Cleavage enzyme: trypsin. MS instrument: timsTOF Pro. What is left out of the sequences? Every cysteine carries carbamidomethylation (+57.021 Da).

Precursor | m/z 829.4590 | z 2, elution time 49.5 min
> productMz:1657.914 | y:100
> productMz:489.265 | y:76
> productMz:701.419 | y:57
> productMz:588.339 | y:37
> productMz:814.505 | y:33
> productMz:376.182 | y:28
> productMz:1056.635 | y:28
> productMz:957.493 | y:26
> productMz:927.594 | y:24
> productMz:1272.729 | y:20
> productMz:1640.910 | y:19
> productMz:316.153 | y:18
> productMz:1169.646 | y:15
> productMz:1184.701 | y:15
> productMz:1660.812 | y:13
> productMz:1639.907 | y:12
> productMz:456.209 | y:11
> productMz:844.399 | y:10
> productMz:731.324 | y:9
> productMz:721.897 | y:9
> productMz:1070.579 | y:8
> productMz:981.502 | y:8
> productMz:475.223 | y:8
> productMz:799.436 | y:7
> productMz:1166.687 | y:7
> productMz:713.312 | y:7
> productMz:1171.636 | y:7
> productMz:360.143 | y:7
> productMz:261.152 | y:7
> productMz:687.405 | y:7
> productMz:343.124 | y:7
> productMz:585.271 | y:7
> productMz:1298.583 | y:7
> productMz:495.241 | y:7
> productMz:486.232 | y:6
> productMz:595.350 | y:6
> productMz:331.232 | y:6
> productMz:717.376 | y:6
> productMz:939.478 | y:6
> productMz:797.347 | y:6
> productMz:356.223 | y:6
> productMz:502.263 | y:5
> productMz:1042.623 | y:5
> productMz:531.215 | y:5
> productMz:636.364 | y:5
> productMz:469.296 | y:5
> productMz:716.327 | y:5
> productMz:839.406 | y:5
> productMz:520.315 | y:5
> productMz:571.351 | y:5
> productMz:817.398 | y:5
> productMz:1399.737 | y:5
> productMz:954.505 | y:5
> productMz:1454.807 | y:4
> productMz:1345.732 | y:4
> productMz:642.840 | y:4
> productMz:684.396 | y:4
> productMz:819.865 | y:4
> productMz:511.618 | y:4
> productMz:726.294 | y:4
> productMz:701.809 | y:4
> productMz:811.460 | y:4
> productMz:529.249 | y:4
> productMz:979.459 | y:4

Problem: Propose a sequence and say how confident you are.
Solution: LSDASQELLLVLDNK, very high, 99%

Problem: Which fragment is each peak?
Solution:
261.152,y2
316.153,b3
376.182,y3
456.209,b5-H2O
489.265,y4
520.315,y9-NH3++
588.339,y5
636.364,y11++
684.396,y6-NH3
701.419,y6
713.312,b7-H2O
731.324,b7
814.505,y7
844.399,b8
927.594,y8
939.478,b9-H2O
957.493,b9
1056.635,y9
1070.579,b10
1166.687,y10-H2O
1169.646,b11
1184.701,y10
1657.914,prec

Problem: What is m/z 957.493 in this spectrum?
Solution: For m/z 957.493, the assignment is b9: the first 9 residues (LSDASQELL), charge 1+.

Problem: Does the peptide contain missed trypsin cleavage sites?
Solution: No missed sites.

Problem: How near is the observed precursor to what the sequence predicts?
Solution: The theoretical value, m/z 829.4540, yields a relative error of +6.0 ppm.